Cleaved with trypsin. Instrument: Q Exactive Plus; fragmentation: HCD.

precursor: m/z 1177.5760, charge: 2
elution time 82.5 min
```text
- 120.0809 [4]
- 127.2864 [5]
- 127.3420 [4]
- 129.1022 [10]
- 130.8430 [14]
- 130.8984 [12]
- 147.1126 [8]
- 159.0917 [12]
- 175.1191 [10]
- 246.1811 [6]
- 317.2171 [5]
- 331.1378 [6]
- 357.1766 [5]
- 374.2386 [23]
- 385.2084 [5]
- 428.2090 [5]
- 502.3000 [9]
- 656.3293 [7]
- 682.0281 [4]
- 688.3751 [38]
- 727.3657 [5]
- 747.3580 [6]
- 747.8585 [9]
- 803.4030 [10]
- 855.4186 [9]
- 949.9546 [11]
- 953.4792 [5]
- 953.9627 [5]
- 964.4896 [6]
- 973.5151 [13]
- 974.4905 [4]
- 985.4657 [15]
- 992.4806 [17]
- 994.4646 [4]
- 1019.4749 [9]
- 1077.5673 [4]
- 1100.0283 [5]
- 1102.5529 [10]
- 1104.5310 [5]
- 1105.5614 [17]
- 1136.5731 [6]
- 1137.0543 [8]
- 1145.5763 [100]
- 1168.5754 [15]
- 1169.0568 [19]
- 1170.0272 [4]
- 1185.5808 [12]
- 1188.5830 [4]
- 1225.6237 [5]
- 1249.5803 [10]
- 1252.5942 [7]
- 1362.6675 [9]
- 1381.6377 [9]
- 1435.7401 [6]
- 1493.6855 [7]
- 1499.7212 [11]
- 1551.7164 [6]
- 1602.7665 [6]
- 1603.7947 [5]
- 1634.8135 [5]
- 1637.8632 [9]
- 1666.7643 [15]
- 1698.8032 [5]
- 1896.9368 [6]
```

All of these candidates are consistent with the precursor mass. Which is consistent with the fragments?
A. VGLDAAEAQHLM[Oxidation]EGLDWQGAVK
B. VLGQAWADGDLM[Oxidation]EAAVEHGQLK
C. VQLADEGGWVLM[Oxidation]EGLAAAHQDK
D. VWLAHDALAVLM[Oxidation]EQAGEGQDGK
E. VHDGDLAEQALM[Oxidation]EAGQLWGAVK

Answer: A (VGLDAAEAQHLM[Oxidation]EGLDWQGAVK). Tally of matched b and y ions: 27 for A, 2 for B, 4 for C, 2 for D and 6 for E.

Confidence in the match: 0.99
What each peak is: {"a2": 129.1022, "y1": 147.1126, "Imm-W": 159.0917, "y2": 246.1811, "y3": 317.2171, "internal-GLDA": 357.1766, "y4": 374.2386, "b4": 385.2084, "y5": 502.3000, "b7": 656.3293, "y6": 688.3751, "b8": 727.3657, "y7": 803.4030, "b9": 855.4186, "y17 2+": 949.9546, "y18-CH4SO 2+": 953.4792, "y9": 973.5151, "y18 2+": 985.4657, "b10": 992.4806, "b19 2+": 1019.4749, "a11": 1077.5673, "y10": 1102.5529, "b21 2+": 1104.5310, "b11": 1105.5614, "parent-CH4SO 2+": 1145.5763, "parent-H2O 2+": 1168.5754, "parent-NH3 2+": 1169.0568, "y11-CH4SO": 1185.5808, "y11": 1249.5803, "b12": 1252.5942, "y12": 1362.6675, "b13": 1381.6377, "y13": 1499.7212, "b15": 1551.7164, "b16-CH4SO": 1602.7665, "b16": 1666.7643, "y15": 1698.8032}